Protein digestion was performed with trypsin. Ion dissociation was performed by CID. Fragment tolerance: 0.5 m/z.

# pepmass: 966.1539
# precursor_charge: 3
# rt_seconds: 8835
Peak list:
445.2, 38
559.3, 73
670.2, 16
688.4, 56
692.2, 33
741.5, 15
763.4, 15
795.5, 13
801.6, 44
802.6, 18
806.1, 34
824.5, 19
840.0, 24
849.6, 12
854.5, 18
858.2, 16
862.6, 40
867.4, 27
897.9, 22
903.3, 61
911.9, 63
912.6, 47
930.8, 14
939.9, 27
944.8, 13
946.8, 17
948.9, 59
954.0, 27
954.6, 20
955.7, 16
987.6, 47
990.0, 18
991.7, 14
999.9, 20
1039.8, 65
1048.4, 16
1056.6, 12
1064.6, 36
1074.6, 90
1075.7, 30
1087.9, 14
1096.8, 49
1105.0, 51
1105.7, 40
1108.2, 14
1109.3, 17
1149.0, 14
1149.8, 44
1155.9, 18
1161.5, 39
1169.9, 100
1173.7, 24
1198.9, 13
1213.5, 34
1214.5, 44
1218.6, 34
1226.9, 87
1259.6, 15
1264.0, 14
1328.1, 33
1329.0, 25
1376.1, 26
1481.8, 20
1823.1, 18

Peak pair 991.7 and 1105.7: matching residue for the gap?
That is a gap of 114.0, so it matches asparagine (N) (residue mass 114.0).

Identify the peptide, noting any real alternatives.
#1 HIVINADDINNYVELVSWLENPNSK [high]

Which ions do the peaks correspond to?
445.2: y4
559.3: y5
688.4: y6
692.2: b12^2+
741.5: b13^2+
763.4: b7
801.6: y7
802.6: y7 isotope
806.1: b14^2+
862.6: b15^2+
911.9: b16^2+
944.8: y16-H2O^2+
946.8: b17-H2O^2+
954.0: y16^2+
987.6: y8
991.7: b9
1039.8: b18-H2O^2+
1048.4: b18^2+
1056.6: y9-H2O
1074.6: y9
1075.7: y9 isotope
1105.0: b19^2+
1105.7: b10
1169.9: b20^2+
1173.7: y10
1226.9: b21^2+
1376.1: b24^2+
1481.8: b13
1823.1: b16

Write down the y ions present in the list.
y4, y5, y6, y7, y8, y9, y10 and y16.

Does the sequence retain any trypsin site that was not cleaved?
It has none.